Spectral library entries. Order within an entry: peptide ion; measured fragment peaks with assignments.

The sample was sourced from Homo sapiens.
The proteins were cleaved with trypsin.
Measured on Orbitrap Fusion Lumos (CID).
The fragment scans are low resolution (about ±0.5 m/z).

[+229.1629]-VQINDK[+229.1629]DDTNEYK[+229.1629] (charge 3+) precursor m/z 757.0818
230.2 32
329.2 37 b1
376.3 70 y1
449.8 28
457.4 33 b2
513.3 28
521.3 31
539.4 84 y2
557.5 43 y7^2+
588.4 29
629.9 246
636.4 193 b7^2+
678.4 88
679.4 31
685.4 42
693.4 136
694.0 436 b8^2+
698.6 31
703.4 29
704.6 32
705.5 38
706.9 27
708.0 29
716.7 38
721.4 213
722.4 36
725.2 999
726.3 55
727.0 50
730.2 28
734.5 32
736.0 403 y8^2+
739.2 64
740.4 54
741.4 30
742.4 85
745.5 51
747.9 107
748.9 32
751.3 66
793.5 33 y9^2+
796.4 121
799.6 185 b5
801.6 31 b10^2+
850.6 38 y10^2+
866.1 114 b11^2+
883.5 196 y5
884.5 29 y5 iso1
907.0 29 y11^2+
947.7 56 b12^2+
956.7 56
961.8 34
962.5 117
971.1 68 y12^2+
974.6 41
998.6 97 y6
1011.7 136
1020.6 109
1047.6 139
1048.9 74
1056.1 233
1056.7 294
1057.8 316
1058.7 35
Match confidence: confident

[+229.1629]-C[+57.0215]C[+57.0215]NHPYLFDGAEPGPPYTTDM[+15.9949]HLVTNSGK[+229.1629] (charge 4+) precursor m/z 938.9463
490.4 32
517.5 41
531.4 53 b6^2+
574.0 48
588.0 125 b7^2+
617.3 29
636.3 41
647.5 51
661.7 83 b8^2+
664.2 36 b3
666.2 43
687.8 84 y17^3+
719.1 365 b9^2+
720.1 82
735.5 137 y5
736.5 41 y5 iso1
747.6 84 b10^2+
774.8 29
783.1 179 b11^2+
783.8 45
801.4 130 b4
802.4 74 b4 iso1
803.5 36
833.8 39
834.5 117 y6
835.5 69 y6 iso1
839.0 57
847.7 999 b12^2+
848.6 272
896.6 54
919.1 42
921.9 41
923.5 201
930.8 41
947.7 31 y7
953.7 68 y15^2+
954.6 40
974.2 30
982.4 47
985.5 67
998.9 176
999.6 119
1007.2 51
1007.8 36
1022.4 71
1030.9 944 y17^2+ or y26^3+
1031.6 437
1032.5 30
1086.0 31
1086.7 105
1095.4 57 y18^2+
1131.0 42
1159.6 128
1160.2 71
1216.9 56 y21^2+
1217.6 36
1262.1 61
1290.5 65 y22^2+
1291.3 38
1335.8 44
1347.1 47
1549.9 29
1693.8 62 b12
1694.9 42
Match confidence: confident

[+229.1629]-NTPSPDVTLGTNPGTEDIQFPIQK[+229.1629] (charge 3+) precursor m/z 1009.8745
376.4 70 y1
431.3 48 y5^2+
445.3 44 b2
486.4 46 y2-H2O
495.5 32 y6^2+
500.3 43
504.3 97 y2
568.9 37
606.3 34
629.4 53 b4
648.0 33
705.1 44 b12-H2O^2+
713.8 33
714.6 886 y4
715.5 277 y4 iso1
741.4 76
782.6 39
792.8 81 y12-H2O^2+ or y12-NH3^2+
801.5 272 y12^2+
802.1 395
858.8 87 y13^2+
861.6 409 y5
862.6 192 y5 iso1
888.5 56
897.4 63
937.9 94 y15^2+
940.6 156 b7
941.6 74 b7 iso1
946.2 47
955.0 46
973.6 35
985.6 41
986.4 32
988.9 32
989.7 270 y6
990.7 129 y6 iso1
992.8 70
994.7 45
998.3 74
1041.7 112 b8
1042.7 67 b8 iso1
1045.0 43
1075.0 41
1075.7 120
1084.4 69
1103.6 44
1149.2 303
1154.7 251 b9
1155.7 118 b9 iso1
1157.6 236 b20^2+
1158.3 999
1200.6 42
1212.7 50
1217.8 101 y8
1218.8 48 y8 iso1
1263.0 52
1312.8 158 b11
1313.8 83 b11 iso1
1327.2 34
1426.9 413 b12
1427.8 376 b12 iso1
1428.8 34
1602.0 62 y12
1603.0 104
Match confidence: confident

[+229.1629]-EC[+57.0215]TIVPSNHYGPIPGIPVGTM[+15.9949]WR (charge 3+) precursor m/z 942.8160
404.3 40
585.6 42
607.0 33
612.5 38
620.6 145
634.6 340 b9^2+
693.5 30
698.5 31
702.2 97
707.7 43
716.2 341 b10^2+
732.3 34
733.4 66 b4
736.1 65
744.7 324 b11^2+
780.8 51
798.5 65
809.3 90
817.6 46
832.5 350 b5
833.5 131 b5 iso1
835.8 318
841.2 65
849.5 315
850.1 359
862.5 264 y7
863.5 138 y7 iso1
866.3 38
916.3 165
921.9 999
926.8 84 b15^2+
969.5 79
975.1 51
983.4 296 b16^2+
998.0 31
998.6 101
1031.7 45 b17^2+
1065.7 144
1066.7 100
1081.7 45
1093.3 29
1112.7 29
1129.6 458 y10
1130.6 444
1131.6 117
1189.0 32
1212.9 29
1235.3 39
1267.8 104 b9
1268.7 68 b9 iso1
1275.7 30
1276.8 47
1327.1 49
1332.8 102
1333.8 67
1335.0 43
1335.9 44
1339.8 129 y12
1340.9 135 y12 iso1
1396.8 229 y13
1397.8 239 y13 iso1
1398.7 31
1559.9 48 y14
1560.9 49 y14 iso1
Match confidence: confident